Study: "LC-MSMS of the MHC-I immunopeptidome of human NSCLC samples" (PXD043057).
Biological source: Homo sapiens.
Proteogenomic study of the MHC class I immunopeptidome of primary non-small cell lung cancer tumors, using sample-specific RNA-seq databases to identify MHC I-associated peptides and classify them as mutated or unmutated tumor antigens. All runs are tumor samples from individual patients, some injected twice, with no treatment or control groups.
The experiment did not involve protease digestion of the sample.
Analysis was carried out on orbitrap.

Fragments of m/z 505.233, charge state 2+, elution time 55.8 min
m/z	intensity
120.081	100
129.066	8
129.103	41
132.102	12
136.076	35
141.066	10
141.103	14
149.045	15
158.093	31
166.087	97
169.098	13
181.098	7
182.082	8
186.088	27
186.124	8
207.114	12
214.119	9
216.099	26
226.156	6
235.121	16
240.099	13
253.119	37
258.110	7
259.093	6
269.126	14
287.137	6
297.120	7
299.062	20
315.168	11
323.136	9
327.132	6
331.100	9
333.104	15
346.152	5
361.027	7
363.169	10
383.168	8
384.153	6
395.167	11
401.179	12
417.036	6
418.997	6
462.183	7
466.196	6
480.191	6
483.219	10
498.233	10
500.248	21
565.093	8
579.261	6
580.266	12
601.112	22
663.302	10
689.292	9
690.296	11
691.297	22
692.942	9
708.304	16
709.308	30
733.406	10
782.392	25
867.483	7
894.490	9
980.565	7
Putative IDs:
1. NATNVEQSF (99%)
Modified residues: none | Chemical formula: C42H64N12O17 | Monoisotopic mass: 1008.4512 Da | Bond coverage: 6 of 8 | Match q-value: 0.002 | Taxon: Homo sapiens | Residues the ladder does not order: N1-A2, E6-Q7
Labelled peaks: 120.081: immonium F | 166.087: y1 | 253.119: y2 | 158.093: a2 | 186.088: b2 | 500.248: b5 | 269.126: b3-H2O | 401.179: b4 | 315.168: int. TNV | 363.169: y3-H2O | 483.219: b5-NH3 | 383.168: b4-H2O | 384.153: b4-NH3 | 287.137: b3